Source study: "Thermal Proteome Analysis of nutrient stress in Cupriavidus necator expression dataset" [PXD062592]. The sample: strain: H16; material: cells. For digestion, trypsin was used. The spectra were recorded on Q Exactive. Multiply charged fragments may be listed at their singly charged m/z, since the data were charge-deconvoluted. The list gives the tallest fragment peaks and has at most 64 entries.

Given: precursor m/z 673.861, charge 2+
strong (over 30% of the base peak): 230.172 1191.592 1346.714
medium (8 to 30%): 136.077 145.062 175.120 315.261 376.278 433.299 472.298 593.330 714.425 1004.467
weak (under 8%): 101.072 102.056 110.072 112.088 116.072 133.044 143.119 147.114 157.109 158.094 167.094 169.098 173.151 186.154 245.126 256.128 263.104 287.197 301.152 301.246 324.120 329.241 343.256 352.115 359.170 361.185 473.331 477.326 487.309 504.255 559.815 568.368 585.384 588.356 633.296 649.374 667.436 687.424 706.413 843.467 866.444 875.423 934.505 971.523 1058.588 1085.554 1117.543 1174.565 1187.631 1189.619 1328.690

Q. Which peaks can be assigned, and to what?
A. {"y1": 175.120, "y4": 504.255, "y5": 633.296, "y7": 875.423, "y8": 1004.467, "b1": 343.256, "b2": 472.298, "b3": 585.384, "b4": 714.425, "b5": 843.467, "b6": 971.523, "y1-H2O": 157.109, "y1-NH3": 158.094, "y2-NH3": 245.126, "y3-NH3": 359.170, "a1": 315.261, "p": 1346.714, "immonium Q": 101.072, "immonium E": 102.056, "immonium R-NH3": 112.088, "tag ion": 230.172}

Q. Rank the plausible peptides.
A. {"[TMT6plex]-IELEEQNSR": "very high"}

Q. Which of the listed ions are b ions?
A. b1, b2, b3, b4, b5 and b6.